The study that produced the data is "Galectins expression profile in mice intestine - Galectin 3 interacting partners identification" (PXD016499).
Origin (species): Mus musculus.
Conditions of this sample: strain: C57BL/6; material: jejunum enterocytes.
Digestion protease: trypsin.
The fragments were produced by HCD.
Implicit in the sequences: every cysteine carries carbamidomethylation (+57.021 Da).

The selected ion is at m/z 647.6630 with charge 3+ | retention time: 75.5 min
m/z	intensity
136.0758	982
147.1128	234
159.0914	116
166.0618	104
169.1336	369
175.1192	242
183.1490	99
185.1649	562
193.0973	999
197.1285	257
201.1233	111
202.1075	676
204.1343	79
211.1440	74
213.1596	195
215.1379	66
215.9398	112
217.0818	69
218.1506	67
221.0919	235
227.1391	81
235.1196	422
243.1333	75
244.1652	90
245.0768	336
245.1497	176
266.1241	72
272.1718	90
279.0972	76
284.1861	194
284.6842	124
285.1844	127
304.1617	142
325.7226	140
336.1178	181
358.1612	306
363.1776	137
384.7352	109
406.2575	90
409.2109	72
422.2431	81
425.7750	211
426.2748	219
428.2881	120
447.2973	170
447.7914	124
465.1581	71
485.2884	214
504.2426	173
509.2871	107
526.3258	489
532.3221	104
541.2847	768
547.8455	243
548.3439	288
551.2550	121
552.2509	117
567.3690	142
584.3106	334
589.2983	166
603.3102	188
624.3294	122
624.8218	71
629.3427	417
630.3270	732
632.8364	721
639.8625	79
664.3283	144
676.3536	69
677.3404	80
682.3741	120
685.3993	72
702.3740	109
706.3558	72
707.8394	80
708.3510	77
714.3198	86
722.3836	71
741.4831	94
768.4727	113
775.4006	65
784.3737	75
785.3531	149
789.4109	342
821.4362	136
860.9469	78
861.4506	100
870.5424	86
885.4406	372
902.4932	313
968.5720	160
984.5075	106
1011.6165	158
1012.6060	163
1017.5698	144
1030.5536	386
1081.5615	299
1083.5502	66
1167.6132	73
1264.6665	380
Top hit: GYDELVPHQISVVAEER 0.99
Mods: none
Chemical formula: C85H133N23O29
Monoisotopic mass: 1939.9640 Da
Error: +1.7 ppm
Intensity explained: 33%
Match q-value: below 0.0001
From protein: Glycogen debranching enzyme (Agl, F8VPN4)
Protein positions: 659-675
Protein's organism: Mus musculus
Stretches of unproven order: G1-Y2, A14-E15
Fragment ions: imm(Y) (136.08), y1 (175.12), a2 (193.10), b2 (221.09), y2 (304.16), b3 (336.12), int DEL (358.16), int PHQ (363.18), b4 (465.16), y4 (504.24), y10^2 (584.31), y5 (603.31), y11-17^2 (624.33), y11^2 (632.84), y12^2 (682.37), y6 (702.37), y7 (789.41), y15^2 (860.95), y15^2 M+1 (861.45), y8 (902.49), y9 (1030.55), y10 (1167.61), y11 (1264.67)